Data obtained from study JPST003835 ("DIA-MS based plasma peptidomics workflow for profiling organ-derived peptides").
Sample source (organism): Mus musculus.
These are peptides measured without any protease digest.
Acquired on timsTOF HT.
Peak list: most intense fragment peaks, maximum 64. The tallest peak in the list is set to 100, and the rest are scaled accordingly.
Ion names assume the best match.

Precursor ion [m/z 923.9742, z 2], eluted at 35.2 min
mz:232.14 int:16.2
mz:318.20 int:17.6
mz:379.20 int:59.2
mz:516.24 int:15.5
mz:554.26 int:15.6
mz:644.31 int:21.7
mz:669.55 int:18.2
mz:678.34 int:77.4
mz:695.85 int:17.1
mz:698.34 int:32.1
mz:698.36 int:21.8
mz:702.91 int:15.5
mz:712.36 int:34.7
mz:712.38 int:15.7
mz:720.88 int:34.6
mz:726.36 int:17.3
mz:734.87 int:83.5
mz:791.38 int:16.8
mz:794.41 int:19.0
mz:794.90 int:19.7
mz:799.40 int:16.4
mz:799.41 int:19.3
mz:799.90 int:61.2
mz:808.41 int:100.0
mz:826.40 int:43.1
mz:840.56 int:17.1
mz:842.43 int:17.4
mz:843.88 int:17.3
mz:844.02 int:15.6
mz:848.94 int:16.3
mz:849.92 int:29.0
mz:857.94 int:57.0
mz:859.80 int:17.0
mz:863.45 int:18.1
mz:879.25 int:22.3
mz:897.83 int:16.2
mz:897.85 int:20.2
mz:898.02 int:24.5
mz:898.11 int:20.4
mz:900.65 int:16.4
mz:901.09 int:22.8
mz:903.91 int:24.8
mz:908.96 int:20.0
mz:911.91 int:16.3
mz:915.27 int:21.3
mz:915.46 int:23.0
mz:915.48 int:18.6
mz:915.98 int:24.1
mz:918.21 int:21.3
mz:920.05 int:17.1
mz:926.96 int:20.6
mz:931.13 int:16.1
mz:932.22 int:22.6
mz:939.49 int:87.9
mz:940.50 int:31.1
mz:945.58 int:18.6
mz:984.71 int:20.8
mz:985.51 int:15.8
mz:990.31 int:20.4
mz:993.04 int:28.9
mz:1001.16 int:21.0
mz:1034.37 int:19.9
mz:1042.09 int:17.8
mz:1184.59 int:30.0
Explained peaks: y3 at 379.20, b6 at 698.36, b7 at 826.40, b8 at 939.49, b11 at 1184.59, b13++ at 678.34, b14++ at 734.87, b15++ at 808.41, b16++ at 857.94, b14-NH3++ at 726.36, b15-H2O++ at 799.40, b15-NH3++ at 799.90, b16-H2O++ at 848.94, parent-NH3++ at 915.46
ID: RPDSELQLSTGNGLFVN, near certain, 98%
Calculated monoisotopic mass: 1845.9221 Da; Error: +6.4 ppm; Matched intensity: 40%; Bonds covered: 8 of 16; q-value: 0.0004; Precursor neutral mass: 1845.934 Da